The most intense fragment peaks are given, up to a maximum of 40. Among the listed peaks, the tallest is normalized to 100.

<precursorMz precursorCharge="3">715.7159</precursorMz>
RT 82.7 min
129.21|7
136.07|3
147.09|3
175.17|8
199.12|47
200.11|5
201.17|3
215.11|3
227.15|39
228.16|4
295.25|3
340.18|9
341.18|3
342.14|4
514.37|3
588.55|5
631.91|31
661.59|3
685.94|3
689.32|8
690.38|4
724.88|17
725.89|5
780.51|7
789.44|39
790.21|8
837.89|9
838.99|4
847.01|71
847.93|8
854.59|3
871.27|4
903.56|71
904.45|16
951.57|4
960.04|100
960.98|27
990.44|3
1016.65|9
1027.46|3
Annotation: 175.17 -> y1; 588.55 -> y11^2; 631.91 -> y12^2; 689.32 -> y13^2; 724.88 -> y14^2; 789.44 -> y15^2; 847.01 -> y16^2; 903.56 -> y17^2; 960.04 -> y18^2; 1016.65 -> y19^2; 227.15 -> b2; 340.18 -> b3; 837.89 -> y16-H2O^2; 199.12 -> a2
First choice: IIILDEADSMTSAAQAALRR - confident
Mods: none
Calculated mass: 2144.1260 Da
Error: -0.0 ppm
Explained intensity: 76%
From protein: Replication factor C subunit 4 (rfc4.L, Q76LD2)

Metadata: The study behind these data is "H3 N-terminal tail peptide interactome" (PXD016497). Taxon: Xenopus laevis. The sample: material: egg extract; extract: biotinylated H3.3 N-terminal tail peptide pull-down, streptavidin beads. The protein sample was treated with trypsin for digestion. Acquired on Orbitrap Fusion with HCD. Fragment masses are of low resolution, good to about 0.5 m/z.